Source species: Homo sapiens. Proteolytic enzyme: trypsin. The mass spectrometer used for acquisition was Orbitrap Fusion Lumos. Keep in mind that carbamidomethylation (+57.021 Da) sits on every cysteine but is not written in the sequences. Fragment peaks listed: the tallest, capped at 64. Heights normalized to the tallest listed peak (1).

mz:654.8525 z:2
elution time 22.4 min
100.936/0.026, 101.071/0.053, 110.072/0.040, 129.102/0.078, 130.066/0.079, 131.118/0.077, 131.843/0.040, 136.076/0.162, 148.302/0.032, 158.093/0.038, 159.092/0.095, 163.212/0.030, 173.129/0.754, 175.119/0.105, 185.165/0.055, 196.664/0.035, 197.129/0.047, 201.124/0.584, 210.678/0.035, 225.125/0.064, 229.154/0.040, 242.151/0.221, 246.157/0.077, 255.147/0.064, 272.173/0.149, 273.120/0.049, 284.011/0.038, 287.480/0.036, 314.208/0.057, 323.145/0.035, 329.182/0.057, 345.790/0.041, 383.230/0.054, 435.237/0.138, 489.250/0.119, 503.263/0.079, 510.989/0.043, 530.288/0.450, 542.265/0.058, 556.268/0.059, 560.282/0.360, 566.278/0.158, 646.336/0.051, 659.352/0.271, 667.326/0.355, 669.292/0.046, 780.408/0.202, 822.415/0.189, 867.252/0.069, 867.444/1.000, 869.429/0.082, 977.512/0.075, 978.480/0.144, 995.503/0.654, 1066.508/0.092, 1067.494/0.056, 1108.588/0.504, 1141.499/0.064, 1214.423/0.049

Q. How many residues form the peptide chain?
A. 11 residues long.

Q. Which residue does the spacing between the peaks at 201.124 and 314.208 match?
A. For a gap of 113.084, the match is leucine or isoleucine (L/I), with residue mass 113.084.

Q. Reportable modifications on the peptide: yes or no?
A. None.

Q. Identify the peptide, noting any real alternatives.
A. TVIQSLTMYPR
Confidence: 99%
Not ruled out: none

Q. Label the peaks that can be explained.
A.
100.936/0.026 none, 101.071/0.053 Q immonium, 110.072/0.040 none, 129.102/0.078 none, 130.066/0.079 none, 131.118/0.077 none, 131.843/0.040 none, 136.076/0.162 Y immonium, 148.302/0.032 none, 158.093/0.038 y1-NH3, 159.092/0.095 none, 163.212/0.030 none, 173.129/0.754 a2, 175.119/0.105 y1, 185.165/0.055 none, 196.664/0.035 none, 197.129/0.047 none, 201.124/0.584 b2, 210.678/0.035 none, 225.125/0.064 none, 229.154/0.040 none, 242.151/0.221 int(IQ), 246.157/0.077 none, 255.147/0.064 y2-NH3, 272.173/0.149 y2, 273.120/0.049 none, 284.011/0.038 none, 287.480/0.036 none, 314.208/0.057 b3, 323.145/0.035 none, 329.182/0.057 int(IQS), 345.790/0.041 none, 383.230/0.054 none, 435.237/0.138 y3, 489.250/0.119 y8-H2O(2+), 503.263/0.079 none, 510.989/0.043 none, 530.288/0.450 none, 542.265/0.058 none, 556.268/0.059 none, 560.282/0.360 none, 566.278/0.158 y4, 646.336/0.051 prec-NH3(2+), 659.352/0.271 none, 667.326/0.355 y5, 669.292/0.046 none, 780.408/0.202 y6, 822.415/0.189 none, 867.252/0.069 none, 867.444/1.000 y7, 869.429/0.082 none, 977.512/0.075 none, 978.480/0.144 y8-NH3, 995.503/0.654 y8, 1066.508/0.092 none, 1067.494/0.056 none, 1108.588/0.504 y9, 1141.499/0.064 none, 1214.423/0.049 none
Likely co-fragmented peptide: NAHSATTWSGQYVGGAEAR (3+, m/z 654.97): 246.157 = y2; 323.145 = b3; 503.263 = y5; 560.282 = y6; 659.352 = y7; 822.415 = y8